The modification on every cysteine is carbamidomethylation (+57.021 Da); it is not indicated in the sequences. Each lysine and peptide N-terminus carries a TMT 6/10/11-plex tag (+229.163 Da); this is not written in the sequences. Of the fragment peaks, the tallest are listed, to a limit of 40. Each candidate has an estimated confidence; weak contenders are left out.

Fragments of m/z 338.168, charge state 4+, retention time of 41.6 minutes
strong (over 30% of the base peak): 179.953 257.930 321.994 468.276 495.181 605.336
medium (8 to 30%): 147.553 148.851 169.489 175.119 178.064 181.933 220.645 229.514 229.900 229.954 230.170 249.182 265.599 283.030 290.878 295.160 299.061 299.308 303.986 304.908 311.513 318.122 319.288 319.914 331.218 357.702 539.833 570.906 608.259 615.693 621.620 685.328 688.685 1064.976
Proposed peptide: THHHLCCR (99%)
Molecular formula: C52[13C]4H89N20[15N]O14S2 | Monoisotopic mass: 1348.6444 Da | Bonds covered: 6 of 7 | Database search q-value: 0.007 | Protein: Extracellular matrix protein 1 (ECM1, Q16610) | Position in protein: 378-385 | Species: Homo sapiens
Fragment assignments: 175.12: y1 | 230.17: tag ion | 318.12: y2-NH3 | 331.22: b1 | 468.28: b2 | 495.18: y3 | 605.34: b3 | 608.26: y4

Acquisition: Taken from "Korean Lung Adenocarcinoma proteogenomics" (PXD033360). Sampled organism(s): Homo sapiens. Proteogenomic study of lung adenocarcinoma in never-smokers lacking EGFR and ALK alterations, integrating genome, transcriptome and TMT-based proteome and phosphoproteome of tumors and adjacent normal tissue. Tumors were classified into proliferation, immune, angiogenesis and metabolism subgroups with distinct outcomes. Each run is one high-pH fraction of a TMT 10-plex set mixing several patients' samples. Conditions of this sample: material: lung tissue; clinical group: never-smoker lung adenocarcinoma without EGFR or ALK alteration; extract: tryptic peptides, high-pH reversed-phase fraction, global proteome; fraction: 10. The proteins underwent trypsin digestion. The peptide ions were fragmented by HCD; the mass spectrometer was Q Exactive.